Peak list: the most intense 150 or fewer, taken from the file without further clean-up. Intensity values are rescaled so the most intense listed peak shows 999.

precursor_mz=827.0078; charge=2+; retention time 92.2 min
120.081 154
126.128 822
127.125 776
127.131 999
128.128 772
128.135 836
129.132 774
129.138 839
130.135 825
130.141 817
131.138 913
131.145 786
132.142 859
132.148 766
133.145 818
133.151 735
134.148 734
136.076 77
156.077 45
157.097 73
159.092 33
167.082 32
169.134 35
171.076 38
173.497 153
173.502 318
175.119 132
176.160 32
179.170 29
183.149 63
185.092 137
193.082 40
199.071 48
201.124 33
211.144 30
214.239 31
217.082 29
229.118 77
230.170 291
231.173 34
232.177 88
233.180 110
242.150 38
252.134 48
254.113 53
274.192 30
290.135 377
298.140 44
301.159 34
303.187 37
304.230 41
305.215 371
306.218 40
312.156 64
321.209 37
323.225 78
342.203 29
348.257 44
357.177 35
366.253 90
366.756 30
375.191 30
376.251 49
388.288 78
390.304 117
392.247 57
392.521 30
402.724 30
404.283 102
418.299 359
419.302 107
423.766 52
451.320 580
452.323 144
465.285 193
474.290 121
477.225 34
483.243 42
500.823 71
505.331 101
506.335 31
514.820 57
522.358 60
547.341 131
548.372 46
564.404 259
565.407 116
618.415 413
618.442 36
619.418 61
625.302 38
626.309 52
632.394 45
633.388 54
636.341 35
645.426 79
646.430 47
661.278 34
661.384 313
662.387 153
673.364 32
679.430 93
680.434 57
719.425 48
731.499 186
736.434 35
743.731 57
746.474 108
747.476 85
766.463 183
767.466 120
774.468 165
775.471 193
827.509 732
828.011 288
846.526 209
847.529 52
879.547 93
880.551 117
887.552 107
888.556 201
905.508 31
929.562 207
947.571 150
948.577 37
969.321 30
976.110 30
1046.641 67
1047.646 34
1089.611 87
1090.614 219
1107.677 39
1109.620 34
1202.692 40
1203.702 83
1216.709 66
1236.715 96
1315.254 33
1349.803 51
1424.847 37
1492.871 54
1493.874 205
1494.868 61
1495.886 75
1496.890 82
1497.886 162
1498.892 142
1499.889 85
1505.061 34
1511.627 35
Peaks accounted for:
y1 +K(+304.21): 451.320
y2 +L: 564.404
y3 +D: 679.430
y4 +S: 766.463
y5 +I: 879.547
b1 +(+304.21)-L: 418.299
b2 +E: 547.341
b3 +N: 661.384
b4 +I: 774.468
b5 +I: 887.552
b7 +SD: 1089.611
b8 +L: 1202.692
a1: 390.304
a3: 633.388
a4: 746.474
internal ENI: 357.177
cleaved tag: 305.215
reporter ion: 126.128
reporter ion: 127.125
reporter ion: 127.131
reporter ion: 128.128
reporter ion: 128.135
reporter ion: 129.132
reporter ion: 129.138
reporter ion: 130.135
reporter ion: 130.141
reporter ion: 131.138
reporter ion: 131.145
reporter ion: 132.142
reporter ion: 132.148
reporter ion: 133.145
reporter ion: 133.151
reporter ion: 134.148
cleaved tag M+1: 306.218
b1 M+1: 419.302
y1 M+1: 452.323
y2 M+1: 565.407
b3 M+1: 662.387
y3 M+1: 680.434
a4 M+1: 747.476
y4 M+1: 767.466
Ranking:
1. (+304.21)-LENIISDLK(+304.21): 0.99
Formula: C62[13C]14H131N13[15N]4O22 | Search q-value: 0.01 | Measured neutral mass: 1652.001 Da

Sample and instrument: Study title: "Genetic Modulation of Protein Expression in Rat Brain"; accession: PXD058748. The sample was prepared from Rattus norvegicus. Digestion: trypsin. These are HCD spectra acquired on Orbitrap Fusion.